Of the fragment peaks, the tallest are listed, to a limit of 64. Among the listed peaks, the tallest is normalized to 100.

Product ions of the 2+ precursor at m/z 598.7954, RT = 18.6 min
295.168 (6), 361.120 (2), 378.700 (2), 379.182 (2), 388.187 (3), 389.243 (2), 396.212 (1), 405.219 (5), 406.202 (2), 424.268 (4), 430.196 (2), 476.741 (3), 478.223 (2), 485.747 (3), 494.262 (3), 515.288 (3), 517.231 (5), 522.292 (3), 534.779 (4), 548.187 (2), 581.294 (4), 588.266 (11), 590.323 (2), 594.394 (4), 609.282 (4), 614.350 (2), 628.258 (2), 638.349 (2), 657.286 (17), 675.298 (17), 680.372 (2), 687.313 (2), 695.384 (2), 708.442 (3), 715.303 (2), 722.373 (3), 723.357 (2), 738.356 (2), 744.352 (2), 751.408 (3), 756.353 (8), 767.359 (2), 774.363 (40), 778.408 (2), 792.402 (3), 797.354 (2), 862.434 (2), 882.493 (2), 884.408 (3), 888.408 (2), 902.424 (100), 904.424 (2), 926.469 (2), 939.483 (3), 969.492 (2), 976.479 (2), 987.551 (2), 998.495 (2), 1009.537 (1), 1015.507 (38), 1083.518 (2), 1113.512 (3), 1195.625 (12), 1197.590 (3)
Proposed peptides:
#1 KADDSASVQLY: 0.99
Mods: none; Theoretical neutral mass: 1195.5721 Da; Intensity explained: 67%; Cleavages seen: 7 of 10; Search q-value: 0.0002; Protein: Uncharacterized protein (AM587_10004340, A0A0W8CW84); Protein's organism: Phytophthora nicotianae; Measured neutral mass: 1195.576 Da; Order taken from the database: K1-D4
Ion assignments:
295.168: y2 +LY
522.292: y4 +VQ
680.372: y6 +AS
430.196: b4
517.231: b5 +S
588.266: b6 +A
675.298: b7 +S
774.363: b8 +V
902.424: b9 +Q
1015.507: b10 +L
406.202: y3-17
657.286: b7-18
756.353: b8-18
884.408: b9-18
998.495: b10-17

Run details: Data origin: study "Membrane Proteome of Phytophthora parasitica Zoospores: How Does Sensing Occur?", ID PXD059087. This one is from Phytophthora nicotianae. The sample was digested using trypsin. Spectra from timsTOF Pro.